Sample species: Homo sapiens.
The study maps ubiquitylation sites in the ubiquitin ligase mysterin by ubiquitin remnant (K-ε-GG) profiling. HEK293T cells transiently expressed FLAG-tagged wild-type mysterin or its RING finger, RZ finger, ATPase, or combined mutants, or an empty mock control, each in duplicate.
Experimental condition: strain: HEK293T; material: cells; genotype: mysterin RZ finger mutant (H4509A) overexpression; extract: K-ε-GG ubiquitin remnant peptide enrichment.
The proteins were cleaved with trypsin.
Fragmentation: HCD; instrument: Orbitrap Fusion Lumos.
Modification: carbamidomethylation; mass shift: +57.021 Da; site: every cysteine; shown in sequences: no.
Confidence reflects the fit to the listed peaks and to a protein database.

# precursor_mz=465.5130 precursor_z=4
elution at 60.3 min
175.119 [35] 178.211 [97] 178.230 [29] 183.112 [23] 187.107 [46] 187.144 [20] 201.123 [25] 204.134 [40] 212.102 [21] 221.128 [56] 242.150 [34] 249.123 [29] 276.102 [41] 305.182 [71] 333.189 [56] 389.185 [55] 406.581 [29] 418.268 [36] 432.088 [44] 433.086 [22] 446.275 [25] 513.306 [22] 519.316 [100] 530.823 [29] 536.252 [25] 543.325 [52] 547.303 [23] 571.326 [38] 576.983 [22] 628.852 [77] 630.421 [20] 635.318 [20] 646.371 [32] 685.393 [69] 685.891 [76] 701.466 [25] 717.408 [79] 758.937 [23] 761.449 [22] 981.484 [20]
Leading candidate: LQTFLSK(gg)RPMPLSAR (prob. 0.99)
PTMs: a diglycine remnant of ubiquitin on K7
Elemental formula: C82H139N25O22S
Theoretical neutral mass: 1858.0247 Da
Share of listed intensity explained: 28%
Cleavages seen: 8 of 14
Organism: Homo sapiens
Ions assigned:
175.12 y1+
242.15 b2+
333.19 y3+
446.28 y4+
543.33 y5+
628.85 y10++
685.39 y11++
685.89 y11++ iso1
758.94 y12++